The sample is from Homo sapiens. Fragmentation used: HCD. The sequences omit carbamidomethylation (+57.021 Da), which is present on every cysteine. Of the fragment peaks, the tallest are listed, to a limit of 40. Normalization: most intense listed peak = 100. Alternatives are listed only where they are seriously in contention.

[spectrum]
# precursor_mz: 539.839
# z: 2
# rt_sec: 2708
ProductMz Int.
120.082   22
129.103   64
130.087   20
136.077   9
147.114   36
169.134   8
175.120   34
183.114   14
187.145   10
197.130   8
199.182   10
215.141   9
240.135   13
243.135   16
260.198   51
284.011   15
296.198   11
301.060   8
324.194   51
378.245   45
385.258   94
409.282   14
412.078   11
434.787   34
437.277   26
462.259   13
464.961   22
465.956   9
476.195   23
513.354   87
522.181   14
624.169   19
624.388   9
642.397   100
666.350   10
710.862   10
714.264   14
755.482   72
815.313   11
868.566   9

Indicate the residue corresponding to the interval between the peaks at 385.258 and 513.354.
The residue mass of lysine (K) is 128.095, which matches the gap of 128.096.

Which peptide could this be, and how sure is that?
1) [Gln->pyro-Glu]-QVILEKPIR: 99%

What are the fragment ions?
175.120 y1; 385.258 y3; 513.354 y4; 642.397 y5; 755.482 y6; 378.245 y6^2; 868.566 y7; 434.787 y7^2; 324.194 b3; 437.277 b4; 624.388 y5-18; 183.114 a2; 296.198 a3; 409.282 a4; 215.141 internal LE-28; 243.135 internal LE